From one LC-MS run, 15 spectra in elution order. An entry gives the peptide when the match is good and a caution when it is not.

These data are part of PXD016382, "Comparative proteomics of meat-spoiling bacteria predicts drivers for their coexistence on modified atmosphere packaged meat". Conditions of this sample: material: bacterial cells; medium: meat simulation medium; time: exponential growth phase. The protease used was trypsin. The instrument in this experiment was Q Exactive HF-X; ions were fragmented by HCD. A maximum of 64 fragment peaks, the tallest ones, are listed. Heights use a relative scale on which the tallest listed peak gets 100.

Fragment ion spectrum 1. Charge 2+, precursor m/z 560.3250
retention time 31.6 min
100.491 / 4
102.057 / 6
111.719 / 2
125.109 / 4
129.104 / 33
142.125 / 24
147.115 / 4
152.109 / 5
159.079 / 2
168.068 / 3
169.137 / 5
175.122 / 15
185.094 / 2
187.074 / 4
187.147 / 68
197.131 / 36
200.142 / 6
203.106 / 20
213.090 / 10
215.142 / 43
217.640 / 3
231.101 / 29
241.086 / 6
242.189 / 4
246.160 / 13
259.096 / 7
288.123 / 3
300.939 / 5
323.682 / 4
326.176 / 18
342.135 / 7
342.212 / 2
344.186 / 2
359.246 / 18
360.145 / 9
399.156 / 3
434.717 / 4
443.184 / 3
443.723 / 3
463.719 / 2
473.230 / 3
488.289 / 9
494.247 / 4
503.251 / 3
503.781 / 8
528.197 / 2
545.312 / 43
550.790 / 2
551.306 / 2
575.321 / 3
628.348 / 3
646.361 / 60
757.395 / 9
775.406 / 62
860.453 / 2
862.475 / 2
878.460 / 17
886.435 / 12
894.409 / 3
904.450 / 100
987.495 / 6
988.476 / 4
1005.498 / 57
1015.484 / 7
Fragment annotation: 147.115: y1, 878.460: y8, 503.781: y9^2+, 242.189: b2, 860.453: b8, 129.104: y1-H2O, 102.057: immonium E
Candidates:
1. LKSDSSELLK (45%)
2. LKSDSSEILK (45%)

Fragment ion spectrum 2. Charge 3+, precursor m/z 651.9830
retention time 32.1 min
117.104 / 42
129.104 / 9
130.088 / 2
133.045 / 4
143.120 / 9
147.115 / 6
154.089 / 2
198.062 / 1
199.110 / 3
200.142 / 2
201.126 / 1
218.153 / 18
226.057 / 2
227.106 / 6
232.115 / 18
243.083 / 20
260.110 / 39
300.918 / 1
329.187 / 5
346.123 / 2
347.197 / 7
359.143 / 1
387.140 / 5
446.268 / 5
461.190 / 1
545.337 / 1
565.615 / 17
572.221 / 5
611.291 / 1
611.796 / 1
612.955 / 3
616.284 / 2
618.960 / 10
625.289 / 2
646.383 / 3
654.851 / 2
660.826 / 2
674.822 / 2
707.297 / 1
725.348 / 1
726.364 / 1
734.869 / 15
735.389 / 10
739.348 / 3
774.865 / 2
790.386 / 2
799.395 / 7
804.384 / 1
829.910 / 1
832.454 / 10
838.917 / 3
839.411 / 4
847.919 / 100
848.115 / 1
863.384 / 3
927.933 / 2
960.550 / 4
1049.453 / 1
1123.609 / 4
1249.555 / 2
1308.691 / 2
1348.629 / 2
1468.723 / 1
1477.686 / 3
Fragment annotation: 147.115: y1, 218.153: y2, 347.197: y3, 446.268: y4, 545.337: y5, 646.383: y6, 832.454: y8, 960.550: y9, 1123.609: y10, 1308.691: y12, 654.851: y12^2+, 1468.723: y13, 734.869: y13^2+, 799.395: y14^2+, 847.919: y15^2+, 565.615: y15^3+, 927.933: y16^2+, 618.960: y16^3+, 260.110: b2, 804.384: b14^2+, 129.104: y1-H2O, 130.088: y1-NH3, 200.142: y2-H2O, 201.126: y2-NH3, 329.187: y3-H2O, 726.364: y13-NH3^2+, 790.386: y14-H2O^2+, 838.917: y15-H2O^2+, 839.411: y15-NH3^2+, 232.115: a2, 199.110: int(PE-CO), 227.106: int(PE), 346.123: int(C[Carbamidomethyl]GQ), 387.140: int(C[Carbamidomethyl]PE), 572.221: int(PEC[Carbamidomethyl]GQ), 133.045: immonium C(cam)
Candidates:
1. VC[Carbamidomethyl]PEC[Carbamidomethyl]GQYKGETVVEAK (99%)
Calculated monoisotopic mass: 1952.8972 Da

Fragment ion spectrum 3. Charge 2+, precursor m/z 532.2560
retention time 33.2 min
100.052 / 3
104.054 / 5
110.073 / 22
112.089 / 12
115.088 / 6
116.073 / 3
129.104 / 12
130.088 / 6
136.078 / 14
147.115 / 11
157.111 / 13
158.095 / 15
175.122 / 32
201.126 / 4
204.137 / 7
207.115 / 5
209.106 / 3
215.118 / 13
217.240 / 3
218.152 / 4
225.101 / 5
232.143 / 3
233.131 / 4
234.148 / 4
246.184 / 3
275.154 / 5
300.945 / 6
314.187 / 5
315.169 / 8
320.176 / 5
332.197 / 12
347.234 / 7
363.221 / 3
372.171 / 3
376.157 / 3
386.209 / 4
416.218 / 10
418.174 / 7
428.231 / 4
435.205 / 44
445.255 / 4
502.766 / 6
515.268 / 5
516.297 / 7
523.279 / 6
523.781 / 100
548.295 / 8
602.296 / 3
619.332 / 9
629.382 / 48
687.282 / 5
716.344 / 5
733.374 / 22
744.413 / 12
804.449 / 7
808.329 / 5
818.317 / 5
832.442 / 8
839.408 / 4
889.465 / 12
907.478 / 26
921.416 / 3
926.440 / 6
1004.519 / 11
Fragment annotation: 147.115: y1, 246.184: y2, 839.408: y7, 926.440: y8, 225.101: b2, 687.282: b6, 818.317: b7, 129.104: y1-H2O, 130.088: y1-NH3, 104.054: immonium M, 110.073: immonium H
Candidates:
1. HSADFEMVK (90%)
Calculated monoisotopic mass: 1062.4804 Da
Probable co-eluting peptide: RYDLANVGR, charge 2, m/z 532.29; its peaks: 175.122: y1, 232.143: y2, 320.176: b2, 435.205: b3, 445.255: y4, 516.297: y5, 619.332: b5, 629.382: y6, 733.374: b6, 744.413: y7, 832.442: b7, 889.465: b8, 907.478: y8

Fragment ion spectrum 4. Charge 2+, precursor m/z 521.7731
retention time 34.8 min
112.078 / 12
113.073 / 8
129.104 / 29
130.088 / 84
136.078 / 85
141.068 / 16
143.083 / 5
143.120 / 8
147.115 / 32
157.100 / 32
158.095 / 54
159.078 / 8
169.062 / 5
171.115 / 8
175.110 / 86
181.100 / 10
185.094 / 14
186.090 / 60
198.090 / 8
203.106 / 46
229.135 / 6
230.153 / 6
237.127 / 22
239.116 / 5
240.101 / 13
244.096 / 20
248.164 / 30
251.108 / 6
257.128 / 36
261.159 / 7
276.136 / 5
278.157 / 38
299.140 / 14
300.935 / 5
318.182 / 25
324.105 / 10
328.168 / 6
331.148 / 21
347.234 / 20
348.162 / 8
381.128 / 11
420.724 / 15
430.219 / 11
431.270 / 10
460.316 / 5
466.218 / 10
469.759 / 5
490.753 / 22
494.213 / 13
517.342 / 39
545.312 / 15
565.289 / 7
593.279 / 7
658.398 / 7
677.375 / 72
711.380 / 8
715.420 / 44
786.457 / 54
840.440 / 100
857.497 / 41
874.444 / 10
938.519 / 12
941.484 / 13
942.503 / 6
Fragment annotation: 147.115: y1, 248.164: y2, 347.234: y3, 460.316: y4, 517.342: y5, 677.375: y6, 840.440: y7, 420.724: y7^2+, 941.484: y8, 203.106: b2, 129.104: y1-H2O, 130.088: y1-NH3, 230.153: y2-H2O, 185.094: b2-H2O, 348.162: b3-H2O, 175.110: a2, 143.120: int(GL-CO), 171.115: int(GL), 324.105: int(YC[Carbamidomethyl]), 331.148: int(C[Carbamidomethyl]GL), 381.128: int(YC[Carbamidomethyl]G), 430.219: int(C[Carbamidomethyl]GLV), 494.213: int(YC[Carbamidomethyl]GL), 136.078: immonium Y
Candidates:
1. TTYC[Carbamidomethyl]GLVTK (99%)
Calculated monoisotopic mass: 1041.5165 Da
Probable co-eluting peptide: NAAAGLNIGGGK, charge 2, m/z 521.79; its peaks: 186.090: b2, 257.128: b3, 261.159: y3, 318.182: y4, 328.168: b4, 431.270: y5, 545.312: y6, 658.398: y7, 715.420: y8, 786.457: y9, 857.497: y10

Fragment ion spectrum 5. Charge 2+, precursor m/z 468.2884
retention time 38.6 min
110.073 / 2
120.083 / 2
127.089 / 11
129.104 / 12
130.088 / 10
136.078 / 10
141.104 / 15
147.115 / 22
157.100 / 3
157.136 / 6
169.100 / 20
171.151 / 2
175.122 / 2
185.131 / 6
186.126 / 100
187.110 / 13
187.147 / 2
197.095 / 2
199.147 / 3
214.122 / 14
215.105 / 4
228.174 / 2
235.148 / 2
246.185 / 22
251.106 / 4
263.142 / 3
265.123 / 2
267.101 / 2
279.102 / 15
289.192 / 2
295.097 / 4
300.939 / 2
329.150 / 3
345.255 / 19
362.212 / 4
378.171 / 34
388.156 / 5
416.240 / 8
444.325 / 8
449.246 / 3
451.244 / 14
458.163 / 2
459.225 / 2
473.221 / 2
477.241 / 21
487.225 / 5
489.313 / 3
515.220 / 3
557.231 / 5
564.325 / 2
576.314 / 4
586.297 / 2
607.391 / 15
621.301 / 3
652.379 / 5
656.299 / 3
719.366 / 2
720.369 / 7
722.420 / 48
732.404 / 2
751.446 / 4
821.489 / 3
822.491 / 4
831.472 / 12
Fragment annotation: 147.115: y1, 289.192: y3, 489.313: y5, 652.379: y6, 751.446: y7, 822.491: y8, 185.131: b2, 129.104: y1-H2O, 130.088: y1-NH3, 157.136: a2, 136.078: immonium Y
Candidates:
1. LAVYTVAAK (90%)
Calculated monoisotopic mass: 934.5488 Da
Probable co-eluting peptide: NVDYVVVK, charge 2, m/z 468.27; its peaks: 214.122: b2, 246.185: y2, 329.150: b3, 345.255: y3, 444.325: y4, 607.391: y5, 722.420: y6, 821.489: y7

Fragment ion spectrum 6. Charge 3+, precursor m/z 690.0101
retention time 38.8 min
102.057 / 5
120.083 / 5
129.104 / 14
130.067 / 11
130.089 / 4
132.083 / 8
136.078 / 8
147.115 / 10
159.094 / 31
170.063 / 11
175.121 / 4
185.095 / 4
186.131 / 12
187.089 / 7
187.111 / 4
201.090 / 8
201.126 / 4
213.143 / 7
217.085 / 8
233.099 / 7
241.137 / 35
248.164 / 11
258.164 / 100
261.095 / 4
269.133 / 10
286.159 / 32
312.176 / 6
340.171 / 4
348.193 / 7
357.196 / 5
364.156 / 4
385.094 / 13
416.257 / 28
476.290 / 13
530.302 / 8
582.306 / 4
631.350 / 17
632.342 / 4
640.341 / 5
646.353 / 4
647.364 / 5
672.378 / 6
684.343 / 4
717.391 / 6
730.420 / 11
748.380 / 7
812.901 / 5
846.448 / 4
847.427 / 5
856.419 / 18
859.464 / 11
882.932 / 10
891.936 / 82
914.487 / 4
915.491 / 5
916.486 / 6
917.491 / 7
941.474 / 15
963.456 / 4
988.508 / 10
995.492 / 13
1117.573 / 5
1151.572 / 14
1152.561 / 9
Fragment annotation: 147.115: y1, 248.164: y2, 416.257: y4, 530.302: y5, 631.350: y6, 730.420: y7, 859.464: y8, 988.508: y9, 1151.572: y10, 640.341: y11^2+, 748.380: y13^2+, 812.901: y14^2+, 856.419: y15^2+, 891.936: y16^2+, 941.474: y17^2+, 286.159: b2, 357.196: b3, 129.104: y1-H2O, 130.089: y1-NH3, 882.932: y16-H2O^2+, 258.164: a2, 201.126: int(VT), 217.085: int(SE), 102.057: immonium E, 136.078: immonium Y, 159.094: immonium W
Candidates:
1. WVASETDKYEEVTNPATK (99%)
Calculated monoisotopic mass: 2066.9797 Da

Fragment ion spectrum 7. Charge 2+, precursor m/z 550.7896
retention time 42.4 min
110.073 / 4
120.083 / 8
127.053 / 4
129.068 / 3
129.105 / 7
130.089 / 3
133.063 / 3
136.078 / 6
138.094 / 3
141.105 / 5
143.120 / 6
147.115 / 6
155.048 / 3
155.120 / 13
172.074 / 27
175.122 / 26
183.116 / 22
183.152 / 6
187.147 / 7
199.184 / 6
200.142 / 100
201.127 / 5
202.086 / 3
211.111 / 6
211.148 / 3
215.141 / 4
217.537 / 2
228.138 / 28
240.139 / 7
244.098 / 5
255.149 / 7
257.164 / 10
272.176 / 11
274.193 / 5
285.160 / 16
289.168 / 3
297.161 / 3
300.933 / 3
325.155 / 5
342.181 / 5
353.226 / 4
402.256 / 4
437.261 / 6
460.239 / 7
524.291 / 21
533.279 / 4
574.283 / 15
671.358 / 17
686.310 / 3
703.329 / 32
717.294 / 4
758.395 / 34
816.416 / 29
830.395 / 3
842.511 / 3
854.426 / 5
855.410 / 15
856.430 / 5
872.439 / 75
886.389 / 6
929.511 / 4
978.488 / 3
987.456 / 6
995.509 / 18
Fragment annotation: 175.122: y1, 272.176: y2, 460.239: y4, 574.283: y5, 703.329: y6, 816.416: y7, 172.074: b2, 285.160: b3, 255.149: y2-NH3, 155.048: b2-NH3, 257.164: a3
Candidates:
1. GNILENGMPR (99%)
Calculated monoisotopic mass: 1099.5444 Da
Probable co-eluting peptide: NLNSFSYVR, charge 2, m/z 550.29; its peaks: 228.138: b2, 274.193: y2, 342.181: b3, 524.291: y4, 671.358: y5, 758.395: y6, 872.439: y7

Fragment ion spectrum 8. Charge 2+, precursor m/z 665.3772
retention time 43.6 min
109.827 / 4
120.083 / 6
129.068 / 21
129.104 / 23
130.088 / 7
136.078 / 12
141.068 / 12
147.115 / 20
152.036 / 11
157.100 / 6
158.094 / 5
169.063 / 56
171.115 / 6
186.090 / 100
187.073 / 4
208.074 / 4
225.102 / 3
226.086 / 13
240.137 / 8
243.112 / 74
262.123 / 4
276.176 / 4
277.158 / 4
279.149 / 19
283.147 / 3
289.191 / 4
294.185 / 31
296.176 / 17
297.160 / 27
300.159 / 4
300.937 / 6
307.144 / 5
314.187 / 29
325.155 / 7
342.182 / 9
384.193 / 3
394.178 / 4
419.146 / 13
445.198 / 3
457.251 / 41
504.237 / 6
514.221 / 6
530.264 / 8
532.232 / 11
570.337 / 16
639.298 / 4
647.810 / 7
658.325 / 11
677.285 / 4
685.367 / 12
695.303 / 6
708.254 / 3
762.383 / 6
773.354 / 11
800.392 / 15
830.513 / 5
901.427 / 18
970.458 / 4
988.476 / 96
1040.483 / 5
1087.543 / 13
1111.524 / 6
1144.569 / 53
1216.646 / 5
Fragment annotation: 147.115: y1, 289.191: y3, 830.513: y8, 171.115: b2, 300.159: b3, 129.104: y1-H2O, 130.088: y1-NH3
Candidates:
1. IGEEATEVVIAAK (90%)
Calculated monoisotopic mass: 1328.7187 Da
Probable co-eluting peptide: GQGVSTDDIYFK, charge 2, m/z 665.33; its peaks: 186.090: b2, 243.112: b3, 294.185: y2, 342.182: b4, 457.251: y3, 530.264: b6, 570.337: y4, 685.367: y5, 800.392: y6, 988.476: y8, 1087.543: y9, 1144.569: y10

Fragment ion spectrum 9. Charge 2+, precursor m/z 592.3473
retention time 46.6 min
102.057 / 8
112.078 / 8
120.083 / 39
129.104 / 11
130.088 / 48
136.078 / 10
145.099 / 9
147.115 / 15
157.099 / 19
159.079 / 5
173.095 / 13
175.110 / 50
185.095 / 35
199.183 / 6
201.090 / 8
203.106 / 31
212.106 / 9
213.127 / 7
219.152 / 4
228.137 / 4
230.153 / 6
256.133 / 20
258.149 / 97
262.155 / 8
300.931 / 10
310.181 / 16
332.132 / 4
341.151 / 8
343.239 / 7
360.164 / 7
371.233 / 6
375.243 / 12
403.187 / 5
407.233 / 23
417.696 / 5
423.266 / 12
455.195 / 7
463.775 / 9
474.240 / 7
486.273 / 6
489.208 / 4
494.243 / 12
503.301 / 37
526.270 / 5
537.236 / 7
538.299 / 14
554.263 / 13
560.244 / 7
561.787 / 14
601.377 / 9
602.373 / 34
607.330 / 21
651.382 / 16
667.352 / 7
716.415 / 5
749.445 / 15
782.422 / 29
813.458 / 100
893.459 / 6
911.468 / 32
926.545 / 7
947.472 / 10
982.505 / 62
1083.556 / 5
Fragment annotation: 147.115: y1, 601.377: y6, 813.458: y8, 407.233: y8^2+, 926.545: y9, 463.775: y9^2+, 258.149: b3, 371.233: b4, 129.104: y1-H2O, 130.088: y1-NH3, 230.153: a3, 343.239: a4, 228.137: int(GAV), 455.195: int(PDNGA), 554.263: int(PDNGAV)
Candidates:
1. SGLLPDNGAVIK (90%)
Calculated monoisotopic mass: 1182.6608 Da
Probable co-eluting peptide: TTAEMIDLYK, charge 2, m/z 592.81; its peaks: 203.106: b2, 310.181: y2, 403.187: b4, 423.266: y3, 538.299: y4, 651.382: y5, 782.422: y6, 911.468: y7, 982.505: y8, 1083.556: y9

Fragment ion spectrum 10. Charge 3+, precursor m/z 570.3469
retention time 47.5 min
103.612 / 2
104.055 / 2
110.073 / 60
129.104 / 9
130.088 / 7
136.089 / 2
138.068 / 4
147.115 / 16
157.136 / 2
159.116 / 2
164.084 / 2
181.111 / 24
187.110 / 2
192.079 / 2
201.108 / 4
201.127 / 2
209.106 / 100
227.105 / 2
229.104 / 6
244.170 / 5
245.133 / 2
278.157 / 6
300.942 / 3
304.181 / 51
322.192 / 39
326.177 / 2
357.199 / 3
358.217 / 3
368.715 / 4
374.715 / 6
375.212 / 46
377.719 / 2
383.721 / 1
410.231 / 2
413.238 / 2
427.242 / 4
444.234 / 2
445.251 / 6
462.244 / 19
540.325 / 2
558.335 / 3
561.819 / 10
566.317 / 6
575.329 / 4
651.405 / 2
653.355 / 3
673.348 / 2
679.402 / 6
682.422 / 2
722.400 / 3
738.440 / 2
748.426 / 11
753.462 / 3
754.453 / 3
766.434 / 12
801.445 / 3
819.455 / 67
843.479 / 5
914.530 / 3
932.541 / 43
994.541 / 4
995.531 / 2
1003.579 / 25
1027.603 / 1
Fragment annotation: 147.115: y1, 244.170: y2, 682.422: y6, 753.462: y7, 843.479: b8, 1027.603: b10, 129.104: y1-H2O, 130.088: y1-NH3, 377.719: b7-H2O^2+, 413.238: b8-H2O^2+
Candidates:
1. RVLNSTTALALPEVPK (90%)
Calculated monoisotopic mass: 1707.9883 Da
Probable co-eluting peptide: HALPFLSPMK, charge 2, m/z 570.82; its peaks: 209.106: b2, 278.157: y2, 322.192: b3, 375.212: y3, 462.244: y4, 566.317: b5, 575.329: y5, 679.402: b6, 722.400: y6, 766.434: b7, 819.455: y7, 932.541: y8, 1003.579: y9

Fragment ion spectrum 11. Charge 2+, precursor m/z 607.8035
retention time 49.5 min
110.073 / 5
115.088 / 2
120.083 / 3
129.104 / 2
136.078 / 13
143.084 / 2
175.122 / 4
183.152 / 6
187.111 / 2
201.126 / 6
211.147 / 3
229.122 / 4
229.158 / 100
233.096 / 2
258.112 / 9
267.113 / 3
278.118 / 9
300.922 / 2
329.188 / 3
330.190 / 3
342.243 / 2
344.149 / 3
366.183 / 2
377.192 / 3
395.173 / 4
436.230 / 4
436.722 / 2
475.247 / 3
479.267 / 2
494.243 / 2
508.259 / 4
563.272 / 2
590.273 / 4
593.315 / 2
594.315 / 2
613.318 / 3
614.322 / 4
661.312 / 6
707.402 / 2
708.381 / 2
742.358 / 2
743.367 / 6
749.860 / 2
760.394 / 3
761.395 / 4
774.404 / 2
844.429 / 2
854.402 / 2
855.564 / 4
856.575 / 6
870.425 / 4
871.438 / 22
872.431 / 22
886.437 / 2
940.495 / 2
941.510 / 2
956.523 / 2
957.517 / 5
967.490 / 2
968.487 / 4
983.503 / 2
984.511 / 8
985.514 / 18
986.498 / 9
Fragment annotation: 175.122: y1, 475.247: y3, 590.273: y4, 661.312: y5, 774.404: y6, 871.438: y7, 436.230: y7^2+, 986.498: y8, 229.122: b2, 344.149: b3, 968.487: y8-H2O, 201.126: a2
Candidates:
1. VEDPLADWNR (99%)
Calculated monoisotopic mass: 1213.5728 Da
Probable co-eluting peptide: YNVVHEQLPL, charge 2, m/z 606.33; its peaks: 229.158: y2, 278.118: b2, 342.243: y3, 613.318: b5, 742.358: b6, 870.425: b7, 983.503: b8

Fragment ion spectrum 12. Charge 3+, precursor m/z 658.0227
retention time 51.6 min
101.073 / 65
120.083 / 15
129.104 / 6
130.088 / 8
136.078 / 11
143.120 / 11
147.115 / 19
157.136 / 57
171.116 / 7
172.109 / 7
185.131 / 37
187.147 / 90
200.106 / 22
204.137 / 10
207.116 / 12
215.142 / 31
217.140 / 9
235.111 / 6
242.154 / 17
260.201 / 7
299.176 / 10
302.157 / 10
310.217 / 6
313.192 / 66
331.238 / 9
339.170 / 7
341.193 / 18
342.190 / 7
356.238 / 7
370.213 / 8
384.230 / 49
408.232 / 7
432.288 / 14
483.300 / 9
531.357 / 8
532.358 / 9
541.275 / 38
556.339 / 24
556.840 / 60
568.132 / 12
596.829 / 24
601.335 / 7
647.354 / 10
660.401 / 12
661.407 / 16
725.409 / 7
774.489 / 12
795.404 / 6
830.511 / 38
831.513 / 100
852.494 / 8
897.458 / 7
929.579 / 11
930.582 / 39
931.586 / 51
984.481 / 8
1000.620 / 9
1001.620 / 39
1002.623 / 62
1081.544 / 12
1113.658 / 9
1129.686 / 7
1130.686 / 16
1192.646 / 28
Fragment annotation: 147.115: y1, 204.137: y2, 1192.646: y11, 596.829: y11^2+, 647.354: y12^2+, 215.142: b2, 129.104: y1-H2O, 130.088: y1-NH3, 187.147: a2, 101.073: immonium Q, 136.078: immonium Y
Candidates:
1. TIMGLYTPDQGEVLIHGK (90%)
Calculated monoisotopic mass: 1971.0135 Da
Probable co-eluting peptide: ALQAVGLEVTAIK, charge 2, m/z 656.90; its peaks: 185.131: b2, 260.201: y2, 313.192: b3, 331.238: y3, 384.230: b4, 432.288: y4, 483.300: b5, 531.357: y5, 660.401: y6, 830.511: y8, 929.579: y9, 1000.620: y10

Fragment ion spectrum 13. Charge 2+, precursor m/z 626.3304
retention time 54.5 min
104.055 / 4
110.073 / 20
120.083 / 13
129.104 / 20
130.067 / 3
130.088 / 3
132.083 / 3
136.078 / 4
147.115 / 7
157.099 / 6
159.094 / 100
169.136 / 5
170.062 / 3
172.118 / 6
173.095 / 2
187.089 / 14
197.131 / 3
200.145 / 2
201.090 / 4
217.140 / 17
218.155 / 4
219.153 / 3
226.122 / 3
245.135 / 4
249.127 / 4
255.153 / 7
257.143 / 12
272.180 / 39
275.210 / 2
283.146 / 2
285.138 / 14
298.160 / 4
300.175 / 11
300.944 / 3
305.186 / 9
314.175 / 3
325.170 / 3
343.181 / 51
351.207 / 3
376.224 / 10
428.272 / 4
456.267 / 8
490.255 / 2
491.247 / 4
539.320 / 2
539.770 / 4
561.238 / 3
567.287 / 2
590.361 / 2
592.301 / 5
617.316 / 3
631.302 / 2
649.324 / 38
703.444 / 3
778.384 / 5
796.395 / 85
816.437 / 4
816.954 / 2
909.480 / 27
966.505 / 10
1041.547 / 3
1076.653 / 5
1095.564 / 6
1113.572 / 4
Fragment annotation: 147.115: y1, 218.155: y2, 305.186: y3, 376.224: y4, 592.301: y6, 649.324: y7, 796.395: y8, 909.480: y9, 1095.564: y10, 157.099: b2, 343.181: b3, 456.267: b4, 130.088: y1-NH3, 778.384: y8-H2O, 539.770: y10-NH3^2+, 325.170: b3-H2O, 129.104: a2, 428.272: a4, 272.180: int(WI-CO), 300.175: int(WI), 120.083: immonium F, 159.094: immonium W
Candidates:
1. GVWIFGTDASAK (99%)
Calculated monoisotopic mass: 1250.6295 Da

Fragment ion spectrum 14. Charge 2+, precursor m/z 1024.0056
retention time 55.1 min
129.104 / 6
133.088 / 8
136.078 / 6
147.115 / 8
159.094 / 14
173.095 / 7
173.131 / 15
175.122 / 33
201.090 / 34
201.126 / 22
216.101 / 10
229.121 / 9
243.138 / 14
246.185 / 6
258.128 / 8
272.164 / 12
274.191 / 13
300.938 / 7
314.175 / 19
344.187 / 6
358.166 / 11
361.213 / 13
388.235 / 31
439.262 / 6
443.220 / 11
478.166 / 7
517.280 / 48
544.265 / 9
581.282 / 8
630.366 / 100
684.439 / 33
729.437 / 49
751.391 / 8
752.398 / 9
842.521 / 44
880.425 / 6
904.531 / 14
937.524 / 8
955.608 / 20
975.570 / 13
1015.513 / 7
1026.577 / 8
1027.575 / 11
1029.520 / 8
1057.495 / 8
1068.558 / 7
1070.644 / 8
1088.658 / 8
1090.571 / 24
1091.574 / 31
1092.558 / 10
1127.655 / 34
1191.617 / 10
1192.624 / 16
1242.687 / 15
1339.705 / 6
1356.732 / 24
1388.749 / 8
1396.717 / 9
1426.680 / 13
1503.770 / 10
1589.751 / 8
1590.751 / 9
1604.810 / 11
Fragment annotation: 175.122: y1, 274.191: y2, 937.524: y8, 1068.558: y9, 1426.680: y12, 1589.751: y13, 201.126: b2, 272.164: b3, 173.131: a2, 136.078: immonium Y, 159.094: immonium W, 1590.751: y13 iso1
Candidates:
1. TVAWYDNEMSYTAQLVR (90%)
Calculated monoisotopic mass: 2045.9517 Da
Probable co-eluting peptide: AEIETM[Oxidation]NDGDILVLENVR, charge 2, m/z 1024.02; its peaks: 201.090: b2, 314.175: b3, 388.235: y3, 443.220: b4, 517.280: y4, 544.265: b5, 630.366: y5, 729.437: y6, 842.521: y7, 955.608: y8, 1127.655: y10, 1242.687: y11, 1356.732: y12, 1503.770: y13, 1604.810: y14

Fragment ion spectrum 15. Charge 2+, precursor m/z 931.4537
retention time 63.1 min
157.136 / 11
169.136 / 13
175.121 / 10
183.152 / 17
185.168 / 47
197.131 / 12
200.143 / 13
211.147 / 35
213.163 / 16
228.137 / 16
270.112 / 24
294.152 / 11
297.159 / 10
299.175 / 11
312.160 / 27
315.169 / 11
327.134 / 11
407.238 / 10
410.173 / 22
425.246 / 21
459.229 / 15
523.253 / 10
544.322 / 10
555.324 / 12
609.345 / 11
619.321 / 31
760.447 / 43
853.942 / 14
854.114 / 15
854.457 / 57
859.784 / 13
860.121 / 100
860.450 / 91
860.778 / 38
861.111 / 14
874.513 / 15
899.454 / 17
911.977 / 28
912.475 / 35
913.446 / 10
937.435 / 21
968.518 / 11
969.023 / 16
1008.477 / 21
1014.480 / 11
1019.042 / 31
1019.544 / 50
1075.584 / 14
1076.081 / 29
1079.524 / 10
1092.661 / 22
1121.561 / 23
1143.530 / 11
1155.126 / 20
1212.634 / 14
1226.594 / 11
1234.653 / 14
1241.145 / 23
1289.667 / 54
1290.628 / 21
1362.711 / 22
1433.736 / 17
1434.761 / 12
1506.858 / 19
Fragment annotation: 294.152: y2, 407.238: y3, 619.321: y5, 1014.480: y8, 1143.530: y9, 211.147: b2, 425.246: b4, 555.324: y5-CH4SO, 1079.524: y9-CH4SO, 1226.594: y10-CH4SO, 183.152: a2, 899.454: precursor-CH4SO^2+
Candidates:
1. LPVDFFETFM[Oxidation]PDLM[Oxidation]K (90%)
Calculated monoisotopic mass: 1860.8678 Da